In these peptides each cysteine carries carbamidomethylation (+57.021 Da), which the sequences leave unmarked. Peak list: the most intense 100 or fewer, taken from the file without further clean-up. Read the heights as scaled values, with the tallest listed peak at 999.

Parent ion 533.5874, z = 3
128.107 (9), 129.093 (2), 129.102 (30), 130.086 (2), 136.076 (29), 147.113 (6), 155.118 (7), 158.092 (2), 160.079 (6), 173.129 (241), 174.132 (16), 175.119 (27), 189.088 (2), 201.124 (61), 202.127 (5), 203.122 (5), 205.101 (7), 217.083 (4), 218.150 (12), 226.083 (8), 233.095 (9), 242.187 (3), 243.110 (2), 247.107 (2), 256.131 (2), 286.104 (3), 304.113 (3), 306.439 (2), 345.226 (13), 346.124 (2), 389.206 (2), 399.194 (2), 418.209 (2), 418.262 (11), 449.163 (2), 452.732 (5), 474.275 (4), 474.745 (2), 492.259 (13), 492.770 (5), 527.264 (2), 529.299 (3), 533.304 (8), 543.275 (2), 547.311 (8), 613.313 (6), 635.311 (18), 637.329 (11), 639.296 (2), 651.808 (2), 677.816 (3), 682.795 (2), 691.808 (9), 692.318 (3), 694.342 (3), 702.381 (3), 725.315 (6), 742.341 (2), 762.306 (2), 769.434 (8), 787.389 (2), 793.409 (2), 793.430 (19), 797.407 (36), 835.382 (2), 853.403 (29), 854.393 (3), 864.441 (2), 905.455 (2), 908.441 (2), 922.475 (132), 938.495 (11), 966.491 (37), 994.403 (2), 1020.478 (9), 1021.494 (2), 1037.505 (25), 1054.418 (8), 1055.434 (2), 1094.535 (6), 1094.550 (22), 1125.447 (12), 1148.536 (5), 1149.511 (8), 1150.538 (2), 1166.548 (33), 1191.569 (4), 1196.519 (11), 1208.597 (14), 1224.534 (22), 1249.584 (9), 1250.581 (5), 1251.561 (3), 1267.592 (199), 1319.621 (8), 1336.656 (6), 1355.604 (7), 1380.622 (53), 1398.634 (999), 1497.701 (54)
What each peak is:
136.076	imm. Y
158.092	y1-NH3
173.129	a2
174.132	a2 iso1
175.119	y1
201.124	b2
202.127	b2 iso1
205.101	internal-MT-CO
233.095	internal-MT
345.226	y3
346.124	internal-TED
452.732	y7-H2O²⁺
637.329	y5
793.430	y6
905.455	y7-NH3
922.475	y7
1020.478	y8-NH3
1037.505	y8
1148.536	y9-H2O
1149.511	y9-NH3
1166.548	y9
1249.584	y10-H2O
1250.581	y10-H2O iso1
1267.592	y10
1380.622	y11-H2O
1398.634	y11
1497.701	y12
Peptide: TVMTEDERYEAVR, 0.99
Formula: C66H107N19O25S
Monoisotopic mass: 1597.7406 Da
Matched intensity: 80%
Backbone bonds with an ion: 10 of 12
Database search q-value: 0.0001

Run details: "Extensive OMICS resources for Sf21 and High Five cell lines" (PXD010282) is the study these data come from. Species listed for the study: Spodoptera frugiperda and Trichoplusia ni. Sample conditions: strain: High Five; material: cells; extract: tryptic peptides, high pH reversed-phase prefractionated; method: MaxQuant Andromeda peak list, HCD FTMS. Proteins were subjected to digestion with trypsin. Peaks come from MaxQuant's processed lists, in which most multiply charged fragments are given as 1+.